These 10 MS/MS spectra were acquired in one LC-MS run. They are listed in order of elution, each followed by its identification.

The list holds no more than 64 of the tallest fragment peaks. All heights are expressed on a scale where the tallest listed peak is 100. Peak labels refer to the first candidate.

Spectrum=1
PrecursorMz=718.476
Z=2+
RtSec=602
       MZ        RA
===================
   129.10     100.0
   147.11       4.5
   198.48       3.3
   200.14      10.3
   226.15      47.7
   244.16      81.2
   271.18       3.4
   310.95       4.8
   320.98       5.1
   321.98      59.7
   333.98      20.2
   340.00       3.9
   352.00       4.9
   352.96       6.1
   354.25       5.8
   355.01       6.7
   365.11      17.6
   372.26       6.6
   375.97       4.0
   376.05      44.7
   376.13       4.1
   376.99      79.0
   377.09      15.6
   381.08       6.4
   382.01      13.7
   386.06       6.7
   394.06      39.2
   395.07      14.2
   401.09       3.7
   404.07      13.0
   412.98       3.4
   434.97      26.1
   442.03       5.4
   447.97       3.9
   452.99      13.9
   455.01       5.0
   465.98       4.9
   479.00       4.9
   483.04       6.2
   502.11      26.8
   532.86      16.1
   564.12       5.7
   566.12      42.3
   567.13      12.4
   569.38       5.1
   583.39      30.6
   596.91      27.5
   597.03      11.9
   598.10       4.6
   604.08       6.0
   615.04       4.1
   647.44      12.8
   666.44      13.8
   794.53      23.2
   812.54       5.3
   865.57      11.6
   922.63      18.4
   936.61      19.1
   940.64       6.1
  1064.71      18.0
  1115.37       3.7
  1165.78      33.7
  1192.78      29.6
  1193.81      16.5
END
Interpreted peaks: 147.11: y1, 244.16: y2, 372.26: y3, 812.54: y8, 940.64: y9, 1165.78: y11, 583.39: y11^2+, 647.44: y12^2+, 271.18: b3, 794.53: b8, 865.57: b9, 936.61: b10, 1064.71: b11, 532.86: b11^2+, 1192.78: b12, 596.91: b12^2+, 129.10: y1-18, 226.15: y2-18, 354.25: y3-18
ID: AAKPKKAVAAKKPK
Assignment confidence: secure, 99%

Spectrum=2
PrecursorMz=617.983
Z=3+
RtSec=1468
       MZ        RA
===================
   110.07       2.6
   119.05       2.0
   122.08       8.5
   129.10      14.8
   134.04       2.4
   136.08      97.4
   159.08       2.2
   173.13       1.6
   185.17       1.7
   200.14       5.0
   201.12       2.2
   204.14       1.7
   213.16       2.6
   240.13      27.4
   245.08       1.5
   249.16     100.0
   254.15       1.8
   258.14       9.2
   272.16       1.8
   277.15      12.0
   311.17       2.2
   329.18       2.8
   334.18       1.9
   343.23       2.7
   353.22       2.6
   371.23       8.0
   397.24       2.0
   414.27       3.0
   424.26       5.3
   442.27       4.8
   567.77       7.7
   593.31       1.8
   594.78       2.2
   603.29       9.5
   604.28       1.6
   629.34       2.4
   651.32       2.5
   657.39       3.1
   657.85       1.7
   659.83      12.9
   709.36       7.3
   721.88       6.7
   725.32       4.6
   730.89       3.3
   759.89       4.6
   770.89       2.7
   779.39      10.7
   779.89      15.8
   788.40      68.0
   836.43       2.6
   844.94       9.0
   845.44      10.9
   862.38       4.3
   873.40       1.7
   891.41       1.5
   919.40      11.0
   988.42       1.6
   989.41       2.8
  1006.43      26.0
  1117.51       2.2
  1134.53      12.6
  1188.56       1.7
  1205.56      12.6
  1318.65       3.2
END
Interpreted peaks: 134.04: y1, 725.32: y6, 862.38: y7, 919.40: y8, 1006.43: y9, 1134.53: y10, 567.77: y10^2+, 1205.56: y11, 603.29: y11^2+, 1318.65: y12, 659.83: y12^2+, 709.36: y13^2+, 759.89: y14^2+, 788.40: y15^2+, 844.94: y16^2+, 277.15: b2, 334.18: b3, 245.08: y2-17, 988.42: y9-18, 989.41: y9-17, 1117.51: y10-17, 594.78: y11-17^2+, 651.32: y12-17^2+, 779.39: y15-18^2+, 779.89: y15-17^2+, 836.43: y16-17^2+, 249.16: a2, 159.08: int(GT), 173.13: int(TV-28), 185.17: int(VL-28), 200.14: int(AK), 201.12: int(TV), 213.16: int(VL), 240.13: int(GTV-18), 254.15: int(IGT-18), 258.14: int(GTV), 272.16: int(IGT), 371.23: int(IGTV), 110.07: imm. H, 136.08: imm. Y, 845.44: y16^2+ iso1
ID: YIGTVLAKSGHRSYGQD
Assignment confidence: secure, 99%

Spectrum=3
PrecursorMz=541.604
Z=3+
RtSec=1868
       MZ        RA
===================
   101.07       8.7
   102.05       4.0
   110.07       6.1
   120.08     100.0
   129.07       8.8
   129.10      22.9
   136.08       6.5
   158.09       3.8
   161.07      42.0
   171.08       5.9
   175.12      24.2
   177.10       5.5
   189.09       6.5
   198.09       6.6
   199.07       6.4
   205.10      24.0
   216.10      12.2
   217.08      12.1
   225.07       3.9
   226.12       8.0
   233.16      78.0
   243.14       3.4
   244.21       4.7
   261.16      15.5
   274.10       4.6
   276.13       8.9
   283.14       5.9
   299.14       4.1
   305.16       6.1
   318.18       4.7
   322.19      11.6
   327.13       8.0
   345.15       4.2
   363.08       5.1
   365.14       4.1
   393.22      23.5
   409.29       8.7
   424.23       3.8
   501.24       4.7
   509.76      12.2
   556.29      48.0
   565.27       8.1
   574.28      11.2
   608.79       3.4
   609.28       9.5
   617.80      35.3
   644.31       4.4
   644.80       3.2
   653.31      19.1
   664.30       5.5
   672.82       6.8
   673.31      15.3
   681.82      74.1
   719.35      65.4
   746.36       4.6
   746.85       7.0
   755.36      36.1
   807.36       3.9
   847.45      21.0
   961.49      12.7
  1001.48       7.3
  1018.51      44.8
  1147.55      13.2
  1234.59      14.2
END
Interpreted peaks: 175.12: y1, 322.19: y2, 393.22: y3, 556.29: y4, 719.35: y5, 847.45: y6, 424.23: y6^2+, 961.49: y7, 1018.51: y8, 509.76: y8^2+, 1147.55: y9, 574.28: y9^2+, 1234.59: y10, 617.80: y10^2+, 653.31: y11^2+, 681.82: y12^2+, 755.36: y13^2+, 261.16: b2, 318.18: b3, 158.09: y1-17, 305.16: y2-17, 1001.48: y8-17, 501.24: y8-17^2+, 565.27: y9-18^2+, 608.79: y10-18^2+, 609.28: y10-17^2+, 644.80: y11-17^2+, 672.82: y12-18^2+, 673.31: y12-17^2+, 746.36: y13-18^2+, 746.85: y13-17^2+, 644.31: b7-18, 233.16: a2, 101.07: int(GA-28), 129.07: int(GA), 177.10: int(FG-28), 189.09: int(SE-28), 198.09: int(GAS-18), 199.07: int(SE-18), 205.10: int(FG), 216.10: int(GAS), 217.08: int(SE), 243.14: int(NK), 274.10: int(SEG), 276.13: int(FGA), 102.05: imm. E, 120.08: imm. F, 136.08: imm. Y
ID: IFGASEGNKYYAFR
Assignment confidence: secure, 99%

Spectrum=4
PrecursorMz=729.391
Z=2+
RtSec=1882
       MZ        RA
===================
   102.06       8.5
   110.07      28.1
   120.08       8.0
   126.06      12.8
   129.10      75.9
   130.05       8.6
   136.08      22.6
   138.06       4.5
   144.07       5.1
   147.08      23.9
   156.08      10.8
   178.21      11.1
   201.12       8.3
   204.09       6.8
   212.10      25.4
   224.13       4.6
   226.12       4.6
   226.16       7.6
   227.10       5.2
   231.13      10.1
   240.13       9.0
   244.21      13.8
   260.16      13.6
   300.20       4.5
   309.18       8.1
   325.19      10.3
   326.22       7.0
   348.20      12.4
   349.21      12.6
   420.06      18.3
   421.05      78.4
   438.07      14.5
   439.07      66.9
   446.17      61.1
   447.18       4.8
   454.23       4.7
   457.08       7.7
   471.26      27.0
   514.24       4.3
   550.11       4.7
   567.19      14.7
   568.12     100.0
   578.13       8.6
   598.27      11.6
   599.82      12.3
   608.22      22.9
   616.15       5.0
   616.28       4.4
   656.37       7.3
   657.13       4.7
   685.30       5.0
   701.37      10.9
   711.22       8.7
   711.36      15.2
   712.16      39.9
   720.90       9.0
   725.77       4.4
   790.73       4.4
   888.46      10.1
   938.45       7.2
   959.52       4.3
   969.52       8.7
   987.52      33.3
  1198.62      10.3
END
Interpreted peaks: 147.08: y1, 260.16: y2, 471.26: y4, 888.46: b8, 987.52: b9, 1198.62: b11, 599.82: b11^2+, 656.37: b12^2+, 130.05: y1-17, 454.23: y4-17, 969.52: b9-18, 102.06: imm. E, 110.07: imm. H
ID: APKHPELDVPNLQ
Assignment confidence: probable, 90%

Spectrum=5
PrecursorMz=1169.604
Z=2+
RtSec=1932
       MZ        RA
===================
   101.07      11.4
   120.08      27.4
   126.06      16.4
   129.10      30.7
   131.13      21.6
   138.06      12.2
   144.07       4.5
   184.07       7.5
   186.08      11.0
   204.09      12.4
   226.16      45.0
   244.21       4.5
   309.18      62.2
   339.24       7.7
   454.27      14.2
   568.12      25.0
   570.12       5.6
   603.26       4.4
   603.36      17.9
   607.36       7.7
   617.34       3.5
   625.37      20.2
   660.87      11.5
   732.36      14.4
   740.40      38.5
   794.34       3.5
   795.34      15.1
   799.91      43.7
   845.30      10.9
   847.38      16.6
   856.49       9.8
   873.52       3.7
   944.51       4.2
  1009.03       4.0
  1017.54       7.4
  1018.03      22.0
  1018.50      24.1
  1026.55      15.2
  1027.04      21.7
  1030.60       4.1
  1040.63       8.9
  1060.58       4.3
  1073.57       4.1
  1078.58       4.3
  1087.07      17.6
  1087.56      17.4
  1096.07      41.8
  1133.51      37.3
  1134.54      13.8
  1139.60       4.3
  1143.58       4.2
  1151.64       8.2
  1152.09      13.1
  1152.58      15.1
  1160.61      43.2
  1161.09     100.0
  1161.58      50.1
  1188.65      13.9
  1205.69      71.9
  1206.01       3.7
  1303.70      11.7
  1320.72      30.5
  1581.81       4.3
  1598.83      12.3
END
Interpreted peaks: 873.52: y7, 1205.69: y10, 603.36: y10^2+, 1320.72: y11, 660.87: y11^2+, 1598.83: y13, 799.91: y13^2+, 1026.55: y17^2+, 625.37: b6, 740.40: b7, 1018.50: b9, 1133.51: b10, 1009.03: b18^2+, 1087.07: b19^2+, 856.49: y7-17, 1060.58: y9-17, 1188.65: y10-17, 1303.70: y11-17, 1581.81: y13-17, 1017.54: y17-18^2+, 1018.03: y17-17^2+, 607.36: b6-18, 1160.61: parent-18^2+, 1161.09: parent-17^2+, 226.16: int(PK), 339.24: int(PKI), 617.34: int(PKIDY), 101.07: imm. Q, 120.08: imm. F, 1027.04: y17^2+ iso1
ID: ASQPKIDYDDKGFPLGQRRF
Assignment confidence: probable, 90%

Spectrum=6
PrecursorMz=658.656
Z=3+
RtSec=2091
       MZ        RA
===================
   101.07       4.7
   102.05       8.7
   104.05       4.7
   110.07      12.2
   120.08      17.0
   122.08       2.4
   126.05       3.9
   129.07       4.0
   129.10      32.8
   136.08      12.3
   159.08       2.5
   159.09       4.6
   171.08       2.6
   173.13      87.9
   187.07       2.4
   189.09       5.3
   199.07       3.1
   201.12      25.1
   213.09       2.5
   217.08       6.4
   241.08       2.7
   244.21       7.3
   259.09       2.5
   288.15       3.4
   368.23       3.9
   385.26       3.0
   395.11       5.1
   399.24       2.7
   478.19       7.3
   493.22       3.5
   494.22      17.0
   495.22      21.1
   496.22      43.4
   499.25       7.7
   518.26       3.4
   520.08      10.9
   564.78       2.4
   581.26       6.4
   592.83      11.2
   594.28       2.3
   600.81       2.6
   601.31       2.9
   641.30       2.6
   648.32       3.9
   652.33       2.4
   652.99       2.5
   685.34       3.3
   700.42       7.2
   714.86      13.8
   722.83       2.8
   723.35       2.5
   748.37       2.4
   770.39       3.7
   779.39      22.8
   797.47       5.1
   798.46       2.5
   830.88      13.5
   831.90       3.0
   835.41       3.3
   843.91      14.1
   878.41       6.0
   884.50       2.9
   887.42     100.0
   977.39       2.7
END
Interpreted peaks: 385.26: y3, 700.42: y6, 797.47: y7, 399.24: y7^2+, 884.50: y8, 592.83: y11^2+, 714.86: y13^2+, 779.39: y14^2+, 843.91: y15^2+, 887.42: y16^2+, 201.12: b2, 288.15: b3, 368.23: y3-17, 878.41: y16-18^2+, 173.13: a2, 159.08: int(EG-28), 187.07: int(EG), 189.09: int(SE-28), 199.07: int(SE-18), 217.08: int(SE), 241.08: int(EE-18), 259.09: int(EE), 102.05: imm. E, 120.08: imm. F
ID: SLSEEDEGSRSPPFAPRL
Assignment confidence: secure, 99%

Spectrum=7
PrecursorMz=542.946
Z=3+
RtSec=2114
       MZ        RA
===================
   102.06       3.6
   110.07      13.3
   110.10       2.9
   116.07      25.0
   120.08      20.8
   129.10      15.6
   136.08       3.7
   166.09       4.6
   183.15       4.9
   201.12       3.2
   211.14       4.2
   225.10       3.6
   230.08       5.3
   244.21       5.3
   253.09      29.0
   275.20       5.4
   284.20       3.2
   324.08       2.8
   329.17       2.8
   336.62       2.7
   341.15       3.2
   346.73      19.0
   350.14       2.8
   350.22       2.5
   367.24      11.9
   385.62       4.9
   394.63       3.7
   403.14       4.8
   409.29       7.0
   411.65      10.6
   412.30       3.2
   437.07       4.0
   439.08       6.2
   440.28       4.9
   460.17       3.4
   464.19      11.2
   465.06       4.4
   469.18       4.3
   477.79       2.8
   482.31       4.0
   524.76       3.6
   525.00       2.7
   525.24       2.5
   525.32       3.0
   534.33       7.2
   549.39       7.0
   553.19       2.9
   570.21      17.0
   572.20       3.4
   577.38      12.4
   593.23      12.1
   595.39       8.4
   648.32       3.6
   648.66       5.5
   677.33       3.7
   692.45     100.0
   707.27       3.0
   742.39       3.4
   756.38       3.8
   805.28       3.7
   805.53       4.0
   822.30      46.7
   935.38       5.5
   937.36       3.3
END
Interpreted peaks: 116.07: y1, 482.31: y4, 595.39: y5, 692.45: y6, 346.73: y6^2+, 805.53: y7, 253.09: b2, 350.14: b3, 464.19: b4, 593.23: b5, 707.27: b6, 822.30: b7, 411.65: b7^2+, 935.38: b8, 756.38: b13^2+, 211.14: y2-18, 805.28: b7-17, 403.14: b7-17^2+, 230.08: int(ND), 341.15: int(PNE), 367.24: int(PIR), 570.21: int(PNEND), 577.38: int(PIRPI), 102.06: imm. E, 110.07: imm. H
ID: HDPNENDLPIRPIP
Assignment confidence: secure, 99%

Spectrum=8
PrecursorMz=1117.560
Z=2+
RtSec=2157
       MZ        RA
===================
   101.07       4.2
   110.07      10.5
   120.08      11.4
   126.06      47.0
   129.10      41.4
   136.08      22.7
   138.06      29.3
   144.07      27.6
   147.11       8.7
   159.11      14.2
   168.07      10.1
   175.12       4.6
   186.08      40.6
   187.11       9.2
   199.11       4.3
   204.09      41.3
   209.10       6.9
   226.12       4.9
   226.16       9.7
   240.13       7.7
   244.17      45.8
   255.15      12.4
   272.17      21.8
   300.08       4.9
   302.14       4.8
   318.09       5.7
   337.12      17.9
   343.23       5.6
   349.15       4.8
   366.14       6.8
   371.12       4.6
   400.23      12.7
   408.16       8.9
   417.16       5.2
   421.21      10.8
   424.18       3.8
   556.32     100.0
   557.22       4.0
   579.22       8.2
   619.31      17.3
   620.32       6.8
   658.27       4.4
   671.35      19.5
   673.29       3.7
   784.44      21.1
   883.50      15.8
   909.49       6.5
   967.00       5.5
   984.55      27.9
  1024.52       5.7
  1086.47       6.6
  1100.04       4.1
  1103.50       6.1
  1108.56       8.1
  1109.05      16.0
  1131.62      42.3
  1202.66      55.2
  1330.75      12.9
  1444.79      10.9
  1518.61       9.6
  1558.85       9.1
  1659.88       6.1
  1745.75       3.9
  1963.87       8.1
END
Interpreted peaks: 175.12: y1, 272.17: y2, 400.23: y3, 556.32: y5, 671.35: y6, 784.44: y7, 883.50: y8, 984.55: y9, 1131.62: y10, 1202.66: y11, 1330.75: y12, 1444.79: y13, 1558.85: y14, 1659.88: y15, 909.49: y17^2+, 967.00: y18^2+, 1024.52: y19^2+, 187.11: b2, 302.14: b3, 417.16: b4, 1103.50: b11, 255.15: y2-17, 557.22: b6-18, 658.27: b7-18, 1086.47: b11-17, 159.11: a2, 1108.56: parent-18^2+, 1109.05: parent-17^2+, 226.12: int(QP), 300.08: int(DDS-18), 318.09: int(DDS), 101.07: imm. Q, 120.08: imm. F
ID: SVDDSATNNKAFTVLDGVQPR
Assignment confidence: secure, 99%

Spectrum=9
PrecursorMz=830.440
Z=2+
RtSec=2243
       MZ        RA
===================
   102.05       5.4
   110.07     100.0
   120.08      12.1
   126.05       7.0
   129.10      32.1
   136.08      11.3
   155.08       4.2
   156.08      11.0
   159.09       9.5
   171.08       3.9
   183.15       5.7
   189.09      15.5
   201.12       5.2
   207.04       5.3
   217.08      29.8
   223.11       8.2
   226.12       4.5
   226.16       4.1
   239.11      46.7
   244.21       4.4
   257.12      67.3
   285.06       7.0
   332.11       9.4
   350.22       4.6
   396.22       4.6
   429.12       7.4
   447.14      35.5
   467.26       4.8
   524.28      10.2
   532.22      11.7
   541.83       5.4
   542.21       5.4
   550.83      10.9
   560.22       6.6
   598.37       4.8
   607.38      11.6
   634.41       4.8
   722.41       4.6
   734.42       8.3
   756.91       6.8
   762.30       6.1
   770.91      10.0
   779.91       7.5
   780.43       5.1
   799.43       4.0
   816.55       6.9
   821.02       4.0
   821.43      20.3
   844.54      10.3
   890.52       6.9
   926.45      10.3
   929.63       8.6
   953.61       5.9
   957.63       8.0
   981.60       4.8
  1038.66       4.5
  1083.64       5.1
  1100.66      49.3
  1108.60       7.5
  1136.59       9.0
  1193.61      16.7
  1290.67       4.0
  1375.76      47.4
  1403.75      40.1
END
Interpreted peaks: 257.12: y2, 467.26: y4, 524.28: y5, 734.42: y7, 890.52: y8, 1100.66: y10, 550.83: y10^2+, 607.38: y11^2+, 722.41: y13^2+, 217.08: b2, 332.11: b3, 447.14: b4, 560.22: b5, 926.45: b8, 1136.59: b10, 1193.61: b11, 1290.67: b12, 1403.75: b13, 770.91: b14^2+, 102.05: y1-18, 239.11: y2-18, 1083.64: y10-17, 541.83: y10-18^2+, 598.37: y11-18^2+, 429.12: b4-18, 542.21: b5-18, 189.09: a2, 532.22: a5, 1108.60: a10, 1375.76: a13, 821.43: parent-18^2+, 155.08: int(GP), 110.07: imm. H
ID: SEDDLPIRPIGPIHT
Assignment confidence: secure, 99%

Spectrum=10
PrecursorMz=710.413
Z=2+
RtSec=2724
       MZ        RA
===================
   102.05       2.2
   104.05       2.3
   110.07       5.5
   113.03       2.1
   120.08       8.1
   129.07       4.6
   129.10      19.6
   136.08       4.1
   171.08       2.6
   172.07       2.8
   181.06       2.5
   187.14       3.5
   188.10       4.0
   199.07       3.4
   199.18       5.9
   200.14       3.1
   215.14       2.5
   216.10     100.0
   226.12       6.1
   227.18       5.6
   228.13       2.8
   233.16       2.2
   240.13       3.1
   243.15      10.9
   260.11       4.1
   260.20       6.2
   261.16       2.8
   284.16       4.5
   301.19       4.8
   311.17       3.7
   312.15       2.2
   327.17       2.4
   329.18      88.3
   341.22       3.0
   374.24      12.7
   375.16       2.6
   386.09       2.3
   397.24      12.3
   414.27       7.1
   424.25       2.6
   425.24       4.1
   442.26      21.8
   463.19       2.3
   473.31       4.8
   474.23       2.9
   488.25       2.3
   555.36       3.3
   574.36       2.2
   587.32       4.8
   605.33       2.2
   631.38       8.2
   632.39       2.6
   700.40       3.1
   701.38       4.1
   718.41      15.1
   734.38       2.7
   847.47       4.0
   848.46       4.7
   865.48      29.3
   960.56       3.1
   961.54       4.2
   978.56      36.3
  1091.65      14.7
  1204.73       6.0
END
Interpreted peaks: 260.20: y2, 374.24: y3, 473.31: y4, 574.36: y5, 631.38: y6, 718.41: y7, 865.48: y8, 978.56: y9, 1091.65: y10, 1204.73: y11, 216.10: b2, 329.18: b3, 442.26: b4, 555.36: b5, 700.40: y7-18, 701.38: y7-17, 847.47: y8-18, 848.46: y8-17, 960.56: y9-18, 961.54: y9-17, 199.07: b2-17, 311.17: b3-18, 312.15: b3-17, 424.25: b4-18, 425.24: b4-17, 188.10: a2, 301.19: a3, 414.27: a4, 199.18: int(LI-28), 200.14: int(NL-28), 227.18: int(LI), 228.13: int(NL), 233.16: int(IF-28), 243.15: int(NK), 261.16: int(IF), 341.22: int(NLI), 120.08: imm. F
ID: TNLIIFSGTVNKL
Assignment confidence: secure, 99%

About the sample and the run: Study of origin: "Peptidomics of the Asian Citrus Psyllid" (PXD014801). Sample: Diaphorina citri. No protease was used to prepare these peptides. The instrument in this experiment was Orbitrap Fusion Lumos.